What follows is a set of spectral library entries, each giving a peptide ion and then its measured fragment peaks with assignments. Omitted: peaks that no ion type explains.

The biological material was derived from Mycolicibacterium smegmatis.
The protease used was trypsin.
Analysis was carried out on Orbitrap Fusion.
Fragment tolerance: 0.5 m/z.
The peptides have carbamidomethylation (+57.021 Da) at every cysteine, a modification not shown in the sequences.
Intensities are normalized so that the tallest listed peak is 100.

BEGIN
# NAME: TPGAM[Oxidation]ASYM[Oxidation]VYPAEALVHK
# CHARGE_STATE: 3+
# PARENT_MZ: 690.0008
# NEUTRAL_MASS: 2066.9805
 Peak m/z   rel_int       Ion
   129.12       100    y1-H2O
   136.16        55    imm. Y
   147.16        11        y1
   171.16        29        a2
   199.17        22        b2
   228.15        13        a3
   284.19        19        y2
   795.43        19        b8
   796.39        11      b8+i
   843.60        24     b16²⁺
   864.55        49        y8
   942.44        21        b9
END
Probability: 99%

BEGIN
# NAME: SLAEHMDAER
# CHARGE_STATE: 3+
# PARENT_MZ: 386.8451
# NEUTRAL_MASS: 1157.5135
 Peak m/z   rel_int       Ion
   157.11         5    y1-H2O
   158.13         6    y1-NH3
   173.15       100        a2
   175.12        33        y1
   201.19        16        b2
   244.23         3        a3
   375.19        26        y3
   376.17         6      y3+i
   379.75        33      y6²⁺
   473.18         3    y4-NH3
   490.30        26        y4
   491.23         5      y4+i
   621.29        37        y5
   622.24        13      y5+i
   758.33        11        y6
   759.32         5      y6+i
END
Probability: 99%

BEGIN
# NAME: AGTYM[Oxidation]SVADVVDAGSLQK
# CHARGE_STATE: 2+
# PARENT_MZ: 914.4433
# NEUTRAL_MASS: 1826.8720
 Peak m/z   rel_int       Ion
   129.09        47        b2
   136.11        64    imm. Y
   212.11        19    b3-H2O
   230.08        62        b3
   257.13        18    y2-H2O
   275.29        18        y2
   388.36        28        y3
   393.22        16        b4
   475.38        30        y4
   522.20        15    b5-H2O
   532.31        49        y5
   603.44        76        y6
   604.40        18      y6+i
   609.08        16    b6-H2O
   627.31        21        b6
   718.41        58        y7
   817.49        50        y8
   818.52        15      y8+i
   899.50        17    y9-NH3
   905.26        67 prec-H2O²⁺
   916.59        31        y9
  1031.57        49       y10
  1102.54       100       y11
  1103.46        32     y11+i
  1201.76        23       y12
  1288.65        47       y13
  1289.67        21     y13+i
END
Probability: 99%

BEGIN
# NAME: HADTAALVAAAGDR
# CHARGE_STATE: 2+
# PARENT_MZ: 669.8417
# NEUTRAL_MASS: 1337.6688
 Peak m/z   rel_int       Ion
   157.16        22    y1-H2O
   175.17        65        y1
   181.17        54        a2
   209.15       100        b2
   306.15        33    b3-H2O
   324.11        24        b3
   347.31        21        y3
   407.23        19    b4-H2O
   418.23        14        y4
   560.28        27        y6
   567.31        16        b6
   659.21        31        y7
   660.99        26 prec-H2O²⁺
   772.43        37        y8
   773.56        15      y8+i
   843.47        37        y9
   844.54        25      y9+i
   914.59        23       y10
  1015.61        28       y11
  1016.60        21     y11+i
  1130.70        55       y12
  1201.56        56       y13
END
Probability: 99%